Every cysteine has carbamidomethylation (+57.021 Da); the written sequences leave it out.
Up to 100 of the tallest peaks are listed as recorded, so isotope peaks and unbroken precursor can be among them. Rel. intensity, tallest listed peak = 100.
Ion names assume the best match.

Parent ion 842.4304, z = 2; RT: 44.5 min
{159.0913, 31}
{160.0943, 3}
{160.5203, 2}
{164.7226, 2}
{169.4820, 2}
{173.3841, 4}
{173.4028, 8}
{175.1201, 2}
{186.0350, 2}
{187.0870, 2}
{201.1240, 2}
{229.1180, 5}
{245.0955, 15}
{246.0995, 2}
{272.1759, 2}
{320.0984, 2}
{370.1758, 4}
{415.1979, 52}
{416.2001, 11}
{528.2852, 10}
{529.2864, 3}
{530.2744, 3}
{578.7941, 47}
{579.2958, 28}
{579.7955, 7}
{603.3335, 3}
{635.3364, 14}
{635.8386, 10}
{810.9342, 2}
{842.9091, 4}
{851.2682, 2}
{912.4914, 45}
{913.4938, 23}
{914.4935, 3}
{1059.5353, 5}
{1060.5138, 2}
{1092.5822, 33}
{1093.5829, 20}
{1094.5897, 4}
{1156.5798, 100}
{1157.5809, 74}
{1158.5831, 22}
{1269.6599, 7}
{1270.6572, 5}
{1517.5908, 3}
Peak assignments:
- 175.12: y1 +R
- 912.49: y9
- 1059.54: y10 +M[Oxidation]
- 530.27: y10++
- 1156.58: y11 +P
- 578.79: y11++
- 1269.66: y12 +L
- 635.34: y12++
- 229.12: b2 +DL
- 415.20: b3 +W
- 528.29: b4 +L
- 1092.58: y11-CH4SO
- 603.33: y12-CH4SO++
- 201.12: a2
- 245.10: int. PM[Oxidation]
- 159.09: W immonium
- 160.09: W immonium 13C
- 246.10: int. PM[Oxidation] 13C
- 416.20: b3 13C
- 529.29: b4 13C
- 579.30: y11++ 13C
- 579.80: y11++ 13C2
- 635.84: y12++ 13C
- 913.49: y9 13C
- 914.49: y9 13C2
- 1093.58: y11-CH4SO 13C
- 1094.59: y11-CH4SO 13C2
- 1157.58: y11 13C
- 1158.58: y11 13C2
- 1270.66: y12 13C
Peptide matches:
1) DLWLPM[Oxidation]PGGNGLELR (confidence 0.90)
Modifications: oxidation on M6; Intensity explained: 93%; Bond coverage: 6 of 14; From protein: Putative transcriptional regulator YvhJ (yvhJ, A0A0D8FXJ1); Protein positions: 129-143; Species: Ferrimicrobium acidiphilum

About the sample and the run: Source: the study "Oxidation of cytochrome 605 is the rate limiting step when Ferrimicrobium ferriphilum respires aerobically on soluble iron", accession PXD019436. Material from Ferrimicrobium acidiphilum DSM 19497 was analysed. Experimental condition: run type: fraction series; strain: DSM 19497; material: cells; fraction: basic reverse phase fraction 02. Proteins were subjected to digestion with trypsin. Instrument and fragmentation method: Orbitrap Fusion, HCD.